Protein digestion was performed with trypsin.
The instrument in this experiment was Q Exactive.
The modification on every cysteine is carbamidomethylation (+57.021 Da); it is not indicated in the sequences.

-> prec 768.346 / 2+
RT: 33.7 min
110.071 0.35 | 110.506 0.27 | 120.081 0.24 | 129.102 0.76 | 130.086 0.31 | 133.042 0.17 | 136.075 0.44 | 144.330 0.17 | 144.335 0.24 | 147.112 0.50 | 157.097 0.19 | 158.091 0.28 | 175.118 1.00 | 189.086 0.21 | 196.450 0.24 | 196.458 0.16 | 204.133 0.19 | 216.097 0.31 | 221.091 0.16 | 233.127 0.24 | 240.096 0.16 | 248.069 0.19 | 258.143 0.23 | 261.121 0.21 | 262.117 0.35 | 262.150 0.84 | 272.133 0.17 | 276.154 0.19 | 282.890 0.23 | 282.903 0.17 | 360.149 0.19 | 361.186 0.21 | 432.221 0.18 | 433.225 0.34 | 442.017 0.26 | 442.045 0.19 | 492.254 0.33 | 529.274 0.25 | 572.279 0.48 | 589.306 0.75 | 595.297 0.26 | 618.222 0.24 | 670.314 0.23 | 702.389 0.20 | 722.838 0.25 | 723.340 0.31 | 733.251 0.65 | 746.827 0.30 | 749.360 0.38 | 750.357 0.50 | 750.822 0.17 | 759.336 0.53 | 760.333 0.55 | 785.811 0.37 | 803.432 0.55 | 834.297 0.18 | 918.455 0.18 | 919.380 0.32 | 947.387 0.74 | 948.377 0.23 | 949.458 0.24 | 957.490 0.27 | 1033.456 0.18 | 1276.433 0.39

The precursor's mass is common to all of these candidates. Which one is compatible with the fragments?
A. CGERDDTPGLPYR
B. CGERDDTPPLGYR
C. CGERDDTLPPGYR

Which one? C, CGERDDTLPPGYR.

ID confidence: high
Ions assigned: 133.042 = a1 | 136.075 = Imm-Y | 158.091 = y1-NH3 | 175.118 = y1 | 492.254 = y4 | 572.279 = y5-NH3 | 589.306 = y5 | 595.297 = y10++ | 618.222 = b5 | 702.389 = y6 | 733.251 = b6 | 759.336 = p-H2O++ | 803.432 = y7 | 834.297 = b7 | 918.455 = y8 | 947.387 = b8